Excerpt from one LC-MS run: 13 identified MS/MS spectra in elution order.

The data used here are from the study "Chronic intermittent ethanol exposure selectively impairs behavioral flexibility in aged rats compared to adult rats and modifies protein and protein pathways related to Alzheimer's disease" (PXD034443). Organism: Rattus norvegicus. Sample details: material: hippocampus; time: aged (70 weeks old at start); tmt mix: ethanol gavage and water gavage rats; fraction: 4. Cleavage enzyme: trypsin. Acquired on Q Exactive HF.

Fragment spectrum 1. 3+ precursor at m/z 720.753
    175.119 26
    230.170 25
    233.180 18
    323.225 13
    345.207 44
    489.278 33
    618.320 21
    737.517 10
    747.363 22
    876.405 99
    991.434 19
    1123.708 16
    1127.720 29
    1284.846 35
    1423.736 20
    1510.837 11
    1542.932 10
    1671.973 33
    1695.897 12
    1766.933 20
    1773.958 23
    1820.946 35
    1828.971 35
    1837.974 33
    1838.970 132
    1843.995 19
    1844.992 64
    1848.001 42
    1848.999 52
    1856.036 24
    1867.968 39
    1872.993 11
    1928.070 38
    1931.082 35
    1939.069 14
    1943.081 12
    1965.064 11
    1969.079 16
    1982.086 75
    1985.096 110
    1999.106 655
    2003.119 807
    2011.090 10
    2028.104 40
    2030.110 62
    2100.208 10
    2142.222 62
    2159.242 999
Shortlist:
  [TMTpro]-K[TMTpro]K[TMTpro]DEEEVQSR - probable
Molecular formula: C74[13C]21H161N19[15N]6O30
Intensity explained: 8%
Neutral mass: 2159.237 Da
Stretches of unproven order: V7-S9
Fragment assignments: 175.119 [y1], 489.278 [y4], 618.320 [y5], 747.363 [y6], 876.405 [y7], 991.434 [y8], 1423.736 [y9], 737.517 [b1], 1284.846 [b3], 1542.932 [b5], 1671.973 [b6]

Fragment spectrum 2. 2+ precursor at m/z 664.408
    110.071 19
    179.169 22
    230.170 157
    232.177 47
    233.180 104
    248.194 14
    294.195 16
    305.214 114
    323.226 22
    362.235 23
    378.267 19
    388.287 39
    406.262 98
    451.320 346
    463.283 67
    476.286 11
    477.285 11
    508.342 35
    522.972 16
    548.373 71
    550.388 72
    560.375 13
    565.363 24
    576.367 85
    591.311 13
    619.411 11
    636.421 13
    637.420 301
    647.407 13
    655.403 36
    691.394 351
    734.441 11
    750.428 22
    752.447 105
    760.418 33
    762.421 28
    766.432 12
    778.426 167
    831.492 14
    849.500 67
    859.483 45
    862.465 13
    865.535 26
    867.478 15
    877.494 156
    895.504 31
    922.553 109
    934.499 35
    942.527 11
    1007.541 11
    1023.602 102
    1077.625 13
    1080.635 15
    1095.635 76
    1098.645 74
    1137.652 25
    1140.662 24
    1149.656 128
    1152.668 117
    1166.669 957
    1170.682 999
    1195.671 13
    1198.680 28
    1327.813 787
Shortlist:
  [TMTpro]-TGLDSVK[TMTpro] - confident
Molecular formula: C46[13C]14H104N10[15N]4O18
Intensity explained: 48%
Neutral mass: 1326.801 Da
Stretches of unproven order: none
Fragment assignments: 451.320 [y1], 550.388 [y2], 637.420 [y3], 752.447 [y4], 865.535 [y5], 922.553 [y6], 406.262 [b1], 463.283 [b2], 576.367 [b3], 691.394 [b4], 778.426 [b5], 877.494 [b6], 619.411 [y3-H2O], 734.441 [y4-H2O], 760.418 [b5-H2O], 859.483 [b6-H2O], 378.267 [a1], 548.373 [a3], 750.428 [a5], 849.500 [a6], 655.403 [p-H2O(2+)], 1327.813 [p], 305.214 [whole tag]

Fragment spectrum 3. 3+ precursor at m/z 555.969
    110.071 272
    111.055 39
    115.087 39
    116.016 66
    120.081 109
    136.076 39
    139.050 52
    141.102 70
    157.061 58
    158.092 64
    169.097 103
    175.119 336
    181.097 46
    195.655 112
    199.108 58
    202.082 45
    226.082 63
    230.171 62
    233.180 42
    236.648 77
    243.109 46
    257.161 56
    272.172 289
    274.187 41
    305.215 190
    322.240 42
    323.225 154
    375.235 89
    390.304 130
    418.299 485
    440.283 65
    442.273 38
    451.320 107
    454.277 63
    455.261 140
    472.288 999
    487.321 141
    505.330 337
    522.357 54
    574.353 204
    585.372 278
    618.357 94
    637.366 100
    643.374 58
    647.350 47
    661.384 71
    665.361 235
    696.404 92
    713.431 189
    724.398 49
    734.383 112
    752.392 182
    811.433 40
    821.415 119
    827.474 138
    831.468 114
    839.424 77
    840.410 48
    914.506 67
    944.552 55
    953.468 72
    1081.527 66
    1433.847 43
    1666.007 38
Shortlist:
  [TMTpro]-ISC[Carbamidomethyl]SSNQLPTVR - confident
Molecular formula: C63[13C]7H121N19[15N]2O23S
Intensity explained: 67%
Neutral mass: 1664.885 Da
Stretches of unproven order: none
Fragment assignments: 175.119 [y1], 274.187 [y2], 375.235 [y3], 472.288 [y4], 236.648 [y4(2+)], 585.372 [y5], 713.431 [y6], 827.474 [y7], 914.506 [y8], 418.299 [b1], 505.330 [b2], 665.361 [b3], 752.392 [b4], 839.424 [b5], 953.468 [b6], 1081.527 [b7], 158.092 [y1-NH3], 257.161 [y2-NH3], 454.277 [y4-H2O], 455.261 [y4-NH3], 696.404 [y6-NH3], 487.321 [b2-H2O], 647.350 [b3-H2O], 734.383 [b4-H2O], 821.415 [b5-H2O], 390.304 [a1], 637.366 [a3], 724.398 [a4], 811.433 [a5], 181.097 [internal PT-H2O], 199.108 [internal PT], 202.082 [internal SN], 243.109 [internal NQ], 305.215 [whole tag]

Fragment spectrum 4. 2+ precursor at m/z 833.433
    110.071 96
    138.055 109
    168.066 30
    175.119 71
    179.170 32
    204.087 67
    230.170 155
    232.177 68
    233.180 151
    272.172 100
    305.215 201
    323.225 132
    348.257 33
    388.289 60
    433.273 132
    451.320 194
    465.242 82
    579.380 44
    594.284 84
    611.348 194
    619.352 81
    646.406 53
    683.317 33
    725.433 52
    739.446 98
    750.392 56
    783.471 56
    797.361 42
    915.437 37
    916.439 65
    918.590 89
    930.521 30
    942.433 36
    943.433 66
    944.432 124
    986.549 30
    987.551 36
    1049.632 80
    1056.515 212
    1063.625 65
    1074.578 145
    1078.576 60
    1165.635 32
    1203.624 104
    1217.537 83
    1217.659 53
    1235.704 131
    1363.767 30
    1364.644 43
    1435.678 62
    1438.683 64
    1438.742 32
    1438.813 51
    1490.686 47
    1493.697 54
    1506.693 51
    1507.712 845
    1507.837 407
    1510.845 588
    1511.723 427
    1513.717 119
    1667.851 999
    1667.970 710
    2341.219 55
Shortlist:
  [TMTpro]-C[Carbamidomethyl]ESGGFIC[Carbamidomethyl]K[TMTpro] - probable
Molecular formula: C59[13C]14H118N14[15N]4O21S2
Intensity explained: 9%
Neutral mass: 1664.851 Da
Stretches of unproven order: S3-F6
Fragment assignments: 451.320 [y1], 611.348 [y2], 465.242 [b1], 594.284 [b2], 942.433 [b6], 305.215 [whole tag]

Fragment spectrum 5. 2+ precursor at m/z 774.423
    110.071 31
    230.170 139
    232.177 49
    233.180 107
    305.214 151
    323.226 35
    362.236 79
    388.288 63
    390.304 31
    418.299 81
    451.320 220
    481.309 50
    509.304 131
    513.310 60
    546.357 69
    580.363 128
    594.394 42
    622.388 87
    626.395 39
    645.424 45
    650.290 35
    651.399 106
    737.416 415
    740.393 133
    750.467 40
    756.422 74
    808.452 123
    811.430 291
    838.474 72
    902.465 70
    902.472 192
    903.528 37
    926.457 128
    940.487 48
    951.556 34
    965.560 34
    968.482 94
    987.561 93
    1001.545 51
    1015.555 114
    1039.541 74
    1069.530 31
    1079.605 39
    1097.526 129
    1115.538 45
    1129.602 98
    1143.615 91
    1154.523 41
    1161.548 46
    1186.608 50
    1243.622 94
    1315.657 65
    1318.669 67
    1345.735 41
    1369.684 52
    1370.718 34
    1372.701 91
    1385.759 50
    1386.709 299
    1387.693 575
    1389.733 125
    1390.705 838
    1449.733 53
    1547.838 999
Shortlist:
  [TMTpro]-GFLDAC[Carbamidomethyl]EK[TMTpro] - confident
Molecular formula: C56[13C]14H112N12[15N]4O20S
Intensity explained: 43%
Neutral mass: 1546.831 Da
Stretches of unproven order: none
Fragment assignments: 451.320 [y1], 580.363 [y2], 740.393 [y3], 811.430 [y4], 926.457 [y5], 1039.541 [y6], 1186.608 [y7], 362.236 [b1], 509.304 [b2], 622.388 [b3], 737.416 [b4], 808.452 [b5], 968.482 [b6], 1097.526 [b7], 481.309 [a2], 594.394 [a3], 940.487 [a6], 1069.530 [a7], 1547.838 [p], 305.214 [whole tag]

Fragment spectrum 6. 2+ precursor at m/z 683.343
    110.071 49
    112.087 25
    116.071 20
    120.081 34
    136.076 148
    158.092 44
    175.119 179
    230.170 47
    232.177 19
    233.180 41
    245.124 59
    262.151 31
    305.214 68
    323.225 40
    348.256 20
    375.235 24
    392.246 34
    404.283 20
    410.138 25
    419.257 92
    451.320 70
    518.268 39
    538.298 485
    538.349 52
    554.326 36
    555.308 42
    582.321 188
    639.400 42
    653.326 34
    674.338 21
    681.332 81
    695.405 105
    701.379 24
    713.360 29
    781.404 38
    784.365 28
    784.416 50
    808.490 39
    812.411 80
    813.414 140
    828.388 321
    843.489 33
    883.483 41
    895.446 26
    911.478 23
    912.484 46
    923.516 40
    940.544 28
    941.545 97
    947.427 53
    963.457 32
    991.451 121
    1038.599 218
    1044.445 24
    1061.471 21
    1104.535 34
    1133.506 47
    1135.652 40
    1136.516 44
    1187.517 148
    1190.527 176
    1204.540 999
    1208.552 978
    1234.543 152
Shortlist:
  [TMTpro]-NYMDYLSR - confident
Molecular formula: C54[13C]7H93N13[15N]2O18S
Intensity explained: 33%
Neutral mass: 1364.671 Da
Stretches of unproven order: none
Fragment assignments: 175.119 [y1], 262.151 [y2], 375.235 [y3], 538.298 [y4], 653.326 [y5], 784.365 [y6], 947.427 [y7], 419.257 [b1], 582.321 [b2], 713.360 [b3], 828.388 [b4], 991.451 [b5], 1104.535 [b6], 158.092 [y1-NH3], 245.124 [y2-NH3], 554.326 [a2], 963.457 [a5], 674.338 [p-H2O(2+)], 410.138 [internal YMD], 112.087 [imm(R-NH3)], 136.076 [imm(Y)], 305.214 [whole tag]

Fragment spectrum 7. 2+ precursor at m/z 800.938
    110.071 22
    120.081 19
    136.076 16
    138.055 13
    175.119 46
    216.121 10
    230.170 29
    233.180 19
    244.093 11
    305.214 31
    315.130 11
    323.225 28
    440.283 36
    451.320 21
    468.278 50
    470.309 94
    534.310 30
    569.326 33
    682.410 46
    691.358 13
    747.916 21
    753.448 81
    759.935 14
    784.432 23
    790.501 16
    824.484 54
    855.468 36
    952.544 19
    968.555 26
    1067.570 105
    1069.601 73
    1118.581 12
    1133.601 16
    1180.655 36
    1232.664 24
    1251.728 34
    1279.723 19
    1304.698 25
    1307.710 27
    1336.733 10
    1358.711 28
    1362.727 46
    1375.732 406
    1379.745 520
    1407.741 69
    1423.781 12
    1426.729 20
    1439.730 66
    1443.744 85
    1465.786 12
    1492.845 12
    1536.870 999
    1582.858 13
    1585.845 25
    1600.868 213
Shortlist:
  [TMTpro]-YTLAAQDLVM[Oxidation]R - confident
Molecular formula: C64[13C]7H118N16[15N]2O21S
Intensity explained: 30%
Neutral mass: 1599.861 Da
Stretches of unproven order: none
Fragment assignments: 175.119 [y1], 534.310 [y4], 1133.601 [y10], 468.278 [b1], 569.326 [b2], 682.410 [b3], 753.448 [b4], 824.484 [b5], 952.544 [b6], 1067.570 [b7], 1180.655 [b8], 1279.723 [b9], 470.309 [y4-CH4SO], 784.432 [y7-CH4SO], 855.468 [y8-CH4SO], 968.555 [y9-CH4SO], 1069.601 [y10-CH4SO], 440.283 [a1], 1251.728 [a9], 1600.868 [p], 136.076 [imm(Y)], 305.214 [whole tag]

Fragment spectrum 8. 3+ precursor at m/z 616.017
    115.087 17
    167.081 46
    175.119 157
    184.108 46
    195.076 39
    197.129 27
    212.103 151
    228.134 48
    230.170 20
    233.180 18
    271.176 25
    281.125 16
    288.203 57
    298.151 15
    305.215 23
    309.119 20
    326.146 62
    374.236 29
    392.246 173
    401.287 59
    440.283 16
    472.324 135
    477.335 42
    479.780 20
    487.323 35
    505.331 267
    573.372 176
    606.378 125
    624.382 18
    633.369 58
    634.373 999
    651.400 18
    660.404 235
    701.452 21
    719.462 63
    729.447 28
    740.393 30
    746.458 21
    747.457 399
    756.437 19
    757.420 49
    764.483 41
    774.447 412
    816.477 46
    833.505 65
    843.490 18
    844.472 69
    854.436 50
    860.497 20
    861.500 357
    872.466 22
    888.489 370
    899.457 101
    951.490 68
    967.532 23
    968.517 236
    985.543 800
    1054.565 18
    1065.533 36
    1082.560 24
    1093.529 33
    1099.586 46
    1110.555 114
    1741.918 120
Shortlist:
  [TMTpro]-SLELNPNNSTALLR - confident
Molecular formula: C73[13C]7H137N21[15N]2O26
Intensity explained: 84%
Neutral mass: 1845.029 Da
Stretches of unproven order: none
Fragment assignments: 175.119 [y1], 288.203 [y2], 401.287 [y3], 472.324 [y4], 573.372 [y5], 660.404 [y6], 774.447 [y7], 888.489 [y8], 985.543 [y9], 1099.586 [y10], 392.246 [b1], 505.331 [b2], 634.373 [b3], 747.457 [b4], 861.500 [b5], 271.176 [y2-NH3], 756.437 [y7-H2O], 757.420 [y7-NH3], 967.532 [y9-H2O], 968.517 [y9-NH3], 1082.560 [y10-NH3], 487.323 [b2-H2O], 729.447 [b4-H2O], 843.490 [b5-H2O], 844.472 [b5-NH3], 477.335 [a2], 606.378 [a3], 719.462 [a4], 833.505 [a5], 184.108 [internal NP-CO], 212.103 [internal NP], 228.134 [internal LN], 326.146 [internal NPN], 305.215 [whole tag]

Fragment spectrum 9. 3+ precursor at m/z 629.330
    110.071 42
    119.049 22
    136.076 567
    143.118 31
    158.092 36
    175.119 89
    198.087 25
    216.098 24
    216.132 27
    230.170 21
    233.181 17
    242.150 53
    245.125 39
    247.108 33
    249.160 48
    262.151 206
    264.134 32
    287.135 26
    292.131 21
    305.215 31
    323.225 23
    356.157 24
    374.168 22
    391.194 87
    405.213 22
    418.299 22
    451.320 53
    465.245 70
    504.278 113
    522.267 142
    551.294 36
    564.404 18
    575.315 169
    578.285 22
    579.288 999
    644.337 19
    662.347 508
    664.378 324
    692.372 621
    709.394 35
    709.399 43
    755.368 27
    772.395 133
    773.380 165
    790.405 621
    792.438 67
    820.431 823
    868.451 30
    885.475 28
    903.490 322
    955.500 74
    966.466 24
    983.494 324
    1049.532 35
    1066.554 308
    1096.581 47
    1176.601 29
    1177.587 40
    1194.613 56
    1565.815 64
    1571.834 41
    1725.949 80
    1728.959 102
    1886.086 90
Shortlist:
  [TMTpro]-C[Carbamidomethyl]GGIQYLQSAIESR - confident
Molecular formula: C74[13C]7H133N21[15N]2O26S
Intensity explained: 89%
Neutral mass: 1884.968 Da
Stretches of unproven order: none
Fragment assignments: 175.119 [y1], 262.151 [y2], 391.194 [y3], 504.278 [y4], 575.315 [y5], 662.347 [y6], 790.405 [y7], 903.490 [y8], 1066.554 [y9], 1194.613 [y10], 465.245 [b1], 522.267 [b2], 579.288 [b3], 692.372 [b4], 820.431 [b5], 983.494 [b6], 1096.581 [b7], 158.092 [y1-NH3], 245.125 [y2-NH3], 374.168 [y3-NH3], 644.337 [y6-H2O], 772.395 [y7-H2O], 773.380 [y7-NH3], 885.475 [y8-H2O], 1049.532 [y9-NH3], 1176.601 [y10-H2O], 1177.587 [y10-NH3], 966.466 [b6-NH3], 551.294 [a3], 664.378 [a4], 792.438 [a5], 955.500 [a6], 198.087 [internal QS-H2O], 216.098 [internal QS], 242.150 [internal IQ], 264.134 [internal QY-CO], 287.135 [internal QSA], 292.131 [internal QY], 405.213 [internal IQY], 136.076 [imm(Y)], 305.215 [whole tag]

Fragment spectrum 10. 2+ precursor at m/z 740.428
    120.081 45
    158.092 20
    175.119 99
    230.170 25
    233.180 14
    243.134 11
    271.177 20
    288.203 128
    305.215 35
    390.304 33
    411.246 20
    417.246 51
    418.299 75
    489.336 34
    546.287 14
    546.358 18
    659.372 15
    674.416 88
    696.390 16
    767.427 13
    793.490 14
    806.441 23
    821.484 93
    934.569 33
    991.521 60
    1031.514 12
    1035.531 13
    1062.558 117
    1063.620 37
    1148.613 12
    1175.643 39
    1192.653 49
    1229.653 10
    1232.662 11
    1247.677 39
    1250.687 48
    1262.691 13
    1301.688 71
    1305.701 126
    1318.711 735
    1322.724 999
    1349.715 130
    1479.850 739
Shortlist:
  [TMTpro]-LAGQFLEELR - confident
Molecular formula: C61[13C]7H111N15[15N]2O19
Intensity explained: 44%
Neutral mass: 1478.841 Da
Stretches of unproven order: none
Fragment assignments: 175.119 [y1], 288.203 [y2], 417.246 [y3], 546.287 [y4], 659.372 [y5], 806.441 [y6], 991.521 [y8], 1062.558 [y9], 418.299 [b1], 489.336 [b2], 546.358 [b3], 674.416 [b4], 821.484 [b5], 934.569 [b6], 1063.620 [b7], 1192.653 [b8], 158.092 [y1-NH3], 271.177 [y2-NH3], 390.304 [a1], 793.490 [a5], 1479.850 [p], 120.081 [imm(F)], 305.215 [whole tag]

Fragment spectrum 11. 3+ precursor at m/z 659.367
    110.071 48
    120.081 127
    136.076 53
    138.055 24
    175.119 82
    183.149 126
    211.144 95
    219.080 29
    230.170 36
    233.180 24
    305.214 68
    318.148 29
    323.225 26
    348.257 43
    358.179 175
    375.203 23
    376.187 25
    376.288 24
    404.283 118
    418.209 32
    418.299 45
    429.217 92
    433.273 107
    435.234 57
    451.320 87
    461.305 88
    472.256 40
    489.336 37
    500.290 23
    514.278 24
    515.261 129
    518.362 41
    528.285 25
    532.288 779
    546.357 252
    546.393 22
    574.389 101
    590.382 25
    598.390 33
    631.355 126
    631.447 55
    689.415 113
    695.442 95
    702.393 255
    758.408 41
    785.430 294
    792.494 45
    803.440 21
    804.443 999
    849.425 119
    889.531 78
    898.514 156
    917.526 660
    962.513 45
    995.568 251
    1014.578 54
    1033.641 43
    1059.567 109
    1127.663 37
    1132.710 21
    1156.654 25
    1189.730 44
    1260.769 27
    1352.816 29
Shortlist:
  [TMTpro]-VGLDDLPLM[Oxidation]AVPPYR - confident
Molecular formula: C84[13C]7H147N19[15N]2O25S
Intensity explained: 78%
Neutral mass: 1975.079 Da
Stretches of unproven order: P13-Y14
Fragment assignments: 175.119 [y1], 435.234 [y3], 532.288 [y4], 631.355 [y5], 702.393 [y6], 849.425 [y7], 962.513 [y8], 1059.567 [y9], 404.283 [b1], 461.305 [b2], 574.389 [b3], 689.415 [b4], 804.443 [b5], 917.526 [b6], 1014.578 [b7], 1127.663 [b8], 418.209 [y3-NH3], 514.278 [y4-H2O], 515.261 [y4-NH3], 785.430 [y7-CH4SO], 898.514 [y8-CH4SO], 995.568 [y9-CH4SO], 376.288 [a1], 546.393 [a3], 889.531 [a6], 183.149 [internal LP-CO], 211.144 [internal LP], 219.080 [internal M[Oxidation]A], 318.148 [internal M[Oxidation]AV], 358.179 [internal PLM[Oxidation]], 429.217 [internal PLM[Oxidation]A], 528.285 [internal PLM[Oxidation]AV], 136.076 [imm(Y)], 305.214 [whole tag]

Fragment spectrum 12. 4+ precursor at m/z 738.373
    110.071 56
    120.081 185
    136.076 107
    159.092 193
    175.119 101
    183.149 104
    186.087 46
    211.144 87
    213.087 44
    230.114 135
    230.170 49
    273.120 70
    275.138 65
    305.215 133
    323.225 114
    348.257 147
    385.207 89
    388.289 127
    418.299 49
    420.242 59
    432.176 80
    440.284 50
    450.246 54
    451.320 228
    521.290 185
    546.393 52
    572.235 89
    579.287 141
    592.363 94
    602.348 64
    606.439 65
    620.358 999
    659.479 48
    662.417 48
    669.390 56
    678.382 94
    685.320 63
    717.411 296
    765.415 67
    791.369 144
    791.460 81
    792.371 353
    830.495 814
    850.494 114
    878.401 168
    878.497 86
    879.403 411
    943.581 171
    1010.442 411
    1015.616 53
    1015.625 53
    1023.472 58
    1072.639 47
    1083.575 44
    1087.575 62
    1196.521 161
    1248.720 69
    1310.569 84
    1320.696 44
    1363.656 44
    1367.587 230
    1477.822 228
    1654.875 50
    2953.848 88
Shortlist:
  [TMTpro]-DTVPLLAGGASGQLGNWMSPDEFQR - probable
Molecular formula: C123[13C]7H201N33[15N]2O41S
Intensity explained: 47%
Neutral mass: 2949.463 Da
Stretches of unproven order: A7-M18, P20-D21, F23-Q24
Fragment assignments: 175.119 [y1], 450.246 [y3], 579.287 [y4], 791.369 [y6], 878.401 [y7], 420.242 [b1], 521.290 [b2], 620.358 [b3], 717.411 [b4], 830.495 [b5], 943.581 [b6], 602.348 [b3-H2O], 592.363 [a3], 183.149 [internal PL-CO], 186.087 [internal GQ], 211.144 [internal PL], 213.087 [internal PD], 273.120 [internal SGQ], 120.081 [imm(F)], 159.092 [imm(W)], 305.215 [whole tag]

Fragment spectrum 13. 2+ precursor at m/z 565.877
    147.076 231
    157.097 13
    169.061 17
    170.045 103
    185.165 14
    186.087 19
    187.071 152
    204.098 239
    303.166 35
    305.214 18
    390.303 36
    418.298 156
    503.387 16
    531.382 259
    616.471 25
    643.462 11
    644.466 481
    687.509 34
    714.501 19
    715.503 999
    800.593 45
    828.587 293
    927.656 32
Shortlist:
  [TMTpro]-LLLAIVGQ - confident
Molecular formula: C47[13C]7H96N10[15N]2O13
Intensity explained: 95%
Neutral mass: 1129.739 Da
Stretches of unproven order: none
Fragment assignments: 147.076 [y1], 204.098 [y2], 303.166 [y3], 418.298 [b1], 531.382 [b2], 644.466 [b3], 715.503 [b4], 828.587 [b5], 927.656 [b6], 186.087 [y2-H2O], 187.071 [y2-NH3], 390.303 [a1], 503.387 [a2], 616.471 [a3], 687.509 [a4], 800.593 [a5], 157.097 [internal VG], 305.214 [whole tag]